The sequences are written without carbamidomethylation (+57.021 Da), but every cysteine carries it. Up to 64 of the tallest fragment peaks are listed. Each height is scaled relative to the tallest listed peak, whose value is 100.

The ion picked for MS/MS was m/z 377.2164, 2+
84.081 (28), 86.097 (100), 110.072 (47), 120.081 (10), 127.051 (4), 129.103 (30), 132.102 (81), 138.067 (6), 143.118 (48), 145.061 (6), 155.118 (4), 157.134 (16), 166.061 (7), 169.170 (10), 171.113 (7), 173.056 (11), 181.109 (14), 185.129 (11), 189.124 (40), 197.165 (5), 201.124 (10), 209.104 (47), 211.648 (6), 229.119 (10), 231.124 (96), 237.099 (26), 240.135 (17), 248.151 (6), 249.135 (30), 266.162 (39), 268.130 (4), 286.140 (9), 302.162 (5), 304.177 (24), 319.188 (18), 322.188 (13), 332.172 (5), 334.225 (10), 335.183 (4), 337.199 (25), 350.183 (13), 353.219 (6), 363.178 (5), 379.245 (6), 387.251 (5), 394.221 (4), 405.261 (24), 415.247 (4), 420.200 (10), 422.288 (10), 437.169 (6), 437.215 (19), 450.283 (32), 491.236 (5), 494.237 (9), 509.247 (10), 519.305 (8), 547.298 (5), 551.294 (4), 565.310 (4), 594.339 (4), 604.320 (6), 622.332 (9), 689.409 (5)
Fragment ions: y1 +L = 132.102, y2 +G = 189.124, b2 +KH = 266.162, b3 +A = 337.199, b4 +L = 450.283, b5 +D = 565.310, b6 +G = 622.332, y2-H2O = 171.113, y3-H2O = 286.140, b2-H2O = 248.151, b2-NH3 = 249.135, b3-H2O = 319.188, b5-H2O = 547.298, b6-H2O = 604.320, a4 = 422.288, a6 = 594.339, int DG-CO = 145.061, int AL-CO = 157.134, int DG = 173.056, int HA-CO = 181.109, int AL = 185.129, int LD-CO = 201.124, int HA = 209.104, int LD = 229.119, int HAL = 322.188, int HALD = 437.215, Imm-K-NH3 = 84.081, Imm-L/I = 86.097, Imm-H = 110.072
Assignment: KHALDGL
Match probability: 99%
Modifications: none | Molecular formula: C33H56N10O10 | Theoretical neutral mass: 752.4181 Da | Explained intensity: 60% | Cleavages seen: 5 of 6 | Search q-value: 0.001

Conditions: The sample was taken from Caenorhabditis elegans. Recorded for this sample: strain: syp-4::ha(ie29); gfp::cosa-1(meIs8); genotype: HA-tagged SYP-4, GFP-tagged COSA-1; material: meiotic nuclei from germline; time: young adult (48 hours after L1); medium: peptone-enriched nematode growth medium with E. coli OP50; treatment: bait: anti-HA antibody (SYP-4::HA); extract: anti-HA immunoprecipitation, in-gel digestion. Enzymatic digestion was performed using chymotrypsin.